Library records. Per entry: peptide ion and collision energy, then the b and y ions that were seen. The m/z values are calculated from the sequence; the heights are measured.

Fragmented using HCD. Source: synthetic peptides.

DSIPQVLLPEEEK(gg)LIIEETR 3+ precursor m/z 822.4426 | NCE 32
175.119;8 [y1+]
203.066;18 [b2+]
276.167;22 [y2+]
316.150;4 [b3+]
405.209;15 [y3+]
534.252;41 [y4+]
558.325;7 [y8++]
647.336;74 [y5+]
687.367;4 [y10++]
760.420;82 [y6+]
800.415;100 [y12++]
856.957;28 [y13++]
873.504;63 [y7+]
913.499;4 [y14++]
963.033;14 [y15++]
1075.589;15 [y17++]
1115.642;13 [y8+]
1244.684;9 [y9+]
1373.727;9 [y10+]
1599.822;75 [y12+]
1712.906;6 [y13+]
1825.991;5 [y14+]

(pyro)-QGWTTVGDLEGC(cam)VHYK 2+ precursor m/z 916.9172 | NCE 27
147.113;9 [y1+]
310.176;10 [y2+]
355.140;10 [b3+]
447.235;19 [y3+]
456.188;11 [b4+]
546.303;5 [y4+]
557.235;11 [b5+]
589.269;3 [y10++]
638.803;5 [y11++]
656.304;5 [b6+]
689.327;11 [y12++]
706.334;4 [y5+]
713.325;3 [b7+]
739.851;10 [y13++]
763.356;26 [y6+]
832.891;2 [y14++]
892.398;20 [y7+]
1005.482;21 [y8+]
1120.509;13 [y9+]
1177.531;100 [y10+]
1276.599;29 [y11+]
1377.647;12 [y12+]
1523.658;3 [b14+]
1686.722;4 [b15+]

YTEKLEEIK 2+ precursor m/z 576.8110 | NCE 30
147.113;100 [y1+]
260.197;21 [y2+]
265.118;9 [b2+]
389.239;2 [y3+]
444.755;4 [y7++]
447.216;2 [b7++]
495.279;26 [y8++]
518.282;9 [y4+]
631.366;13 [y5+]
635.340;5 [b5+]
759.461;15 [y6+]
764.383;8 [b6+]
888.504;26 [y7+]
893.425;18 [b7+]
989.551;14 [y8+]

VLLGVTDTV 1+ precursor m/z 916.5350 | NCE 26
213.160;23 [b2+]
219.134;9 [y2+]
326.244;17 [b3+]
334.161;5 [y3+]
383.265;97 [b4+]
435.209;20 [y4+]
482.334;100 [b5+]
534.277;13 [y5+]
583.381;33 [b6+]
591.298;30 [y6+]
698.408;51 [b7+]
704.383;68 [y7+]
799.456;54 [b8+]
817.467;7 [y8+]

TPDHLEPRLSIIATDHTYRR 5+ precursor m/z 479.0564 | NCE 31
166.114;2 [y2++]
175.119;16 [y1+]
199.108;2 [b2+]
244.802;1 [y5+++]
283.144;1 [y6+++]
314.135;1 [b3+]
316.826;2 [y7+++]
340.505;2 [y8+++]
347.164;1 [b6++]
366.699;61 [y5++]
378.200;1 [y9+++]
382.868;1 [b10+++]
424.212;10 [y6++]
451.194;4 [b4+]
474.736;40 [y7++]
482.600;3 [y12+++]
494.283;2 [y3+]
510.254;100 [y8++]
515.619;2 [b14+++]
530.283;3 [b9++]
564.278;4 [b5+]
566.797;21 [y9++]
566.985;40 [y14+++]
573.799;66 [b10++]
595.331;4 [y4+]
609.999;6 [y15+++]
623.339;2 [y10++]
630.341;35 [b11++]
647.694;10 [y16+++]
666.855;2 [y11++]
686.883;6 [b12++]
693.380;9 [y17+++]
722.401;2 [b13++]
723.397;3 [y12++]
731.722;8 [y18+++]
732.390;6 [y5+]
1146.590;2 [b10+]

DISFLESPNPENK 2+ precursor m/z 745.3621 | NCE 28
147.113;12 [y1+]
229.118;44 [b2+]
261.156;21 [y2+]
316.150;35 [b3+]
349.677;2 [y6++]
390.198;7 [y3+]
393.193;2 [y7++]
463.219;26 [b4+]
487.251;70 [y4+]
514.256;5 [y9++]
576.303;17 [b5+]
587.791;5 [y10++]
601.294;9 [y5+]
631.307;4 [y11++]
698.347;76 [y6+]
705.345;11 [b6+]
785.379;98 [y7+]
792.377;7 [b7+]
914.421;100 [y8+]
1003.473;2 [b9+]
1027.505;62 [y9+]
1174.574;19 [y10+]
1261.606;27 [y11+]

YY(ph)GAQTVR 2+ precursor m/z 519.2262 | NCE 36
175.119;19 [y1+]
274.187;6 [y2+]
375.235;14 [y3+]
407.100;16 [b2+]
464.122;11 [b3+]
503.294;10 [y4+]
535.159;3 [b4+]
574.331;9 [y5+]
631.352;100 [y6+]
874.382;49 [y7+]

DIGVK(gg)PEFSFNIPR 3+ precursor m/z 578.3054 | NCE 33
175.119;3 [y1+]
229.118;20 [b2+]
272.172;18 [y2+]
286.140;17 [b3+]
323.687;1 [y5++]
385.208;4 [b4+]
385.256;7 [y3+]
499.299;24 [y4+]
553.785;7 [y9++]
627.346;3 [b5+]
646.367;22 [y5+]
674.854;36 [y10++]
733.399;29 [y6+]
752.899;2 [y12++]
853.441;2 [b7+]
880.468;19 [y7+]
1000.510;1 [b8+]
1009.510;9 [y8+]
1106.563;100 [y9+]
1348.653;1 [b11+]

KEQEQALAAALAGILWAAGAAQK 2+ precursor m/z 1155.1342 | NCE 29
147.113;12 [y1+]
258.145;12 [b2+]
275.171;25 [y2+]
346.208;25 [y3+]
417.246;25 [y4+]
474.267;100 [y5+]
515.246;12 [b4+]
545.304;75 [y6+]
616.341;88 [y7+]
635.369;25 [y13++]
641.344;38 [b13++]
643.305;25 [b5+]
697.886;12 [b14++]
714.342;50 [b6+]
754.428;25 [b15++]
802.421;75 [y8+]
827.426;75 [b7+]
847.467;25 [b16++]
898.463;88 [b8+]
915.505;62 [y9+]
969.500;75 [b9+]
982.534;38 [b20++]
1018.052;12 [b21++]
1026.565;12 [y21++]
1028.589;12 [y10+]
1040.537;62 [b10+]
1085.610;88 [y11+]
1153.621;75 [b11+]
1156.647;100 [y12+]
1224.658;50 [b12+]
1269.731;62 [y13+]
1340.769;88 [y14+]
1394.764;38 [b14+]
1411.806;88 [y15+]
1482.843;88 [y16+]
1507.848;38 [b15+]
1595.927;38 [y17+]
1666.964;25 [y18+]
1693.927;12 [b16+]

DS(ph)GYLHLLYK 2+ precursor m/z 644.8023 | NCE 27
147.113;73 [y1+]
283.033;6 [b2+]
310.176;98 [y2+]
340.054;3 [b3+]
393.747;6 [y6++]
423.260;45 [y3+]
475.279;11 [y7++]
503.117;11 [b4+]
503.790;41 [y8++]
536.344;51 [y4+]
673.403;100 [y5+]
753.260;9 [b6+]
786.487;100 [y6+]
866.344;6 [b7+]
949.551;20 [y7+]
979.428;11 [b8+]
1006.572;10 [y8+]
1142.492;6 [b9+]

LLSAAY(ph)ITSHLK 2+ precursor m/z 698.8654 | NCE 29
147.113;32 [y1+]
227.175;39 [b2+]
260.197;20 [y2+]
314.207;16 [b3+]
397.256;4 [y3+]
484.288;9 [y4+]
506.747;15 [y8++]
542.265;20 [y9++]
585.336;18 [y5+]
585.781;81 [y10++]
642.323;23 [y11++]
698.420;22 [y6+]
941.449;33 [y7+]
1012.486;47 [y8+]
1083.523;31 [y9+]
1170.555;100 [y10+]

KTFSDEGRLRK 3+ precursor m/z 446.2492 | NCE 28
147.113;9 [y1+]
230.150;3 [b2+]
315.214;11 [y5++]
379.735;42 [y6++]
437.249;7 [y7++]
480.765;10 [y8++]
554.299;45 [y9++]
579.277;4 [b5+]
595.817;14 [b10++]
604.823;100 [y10++]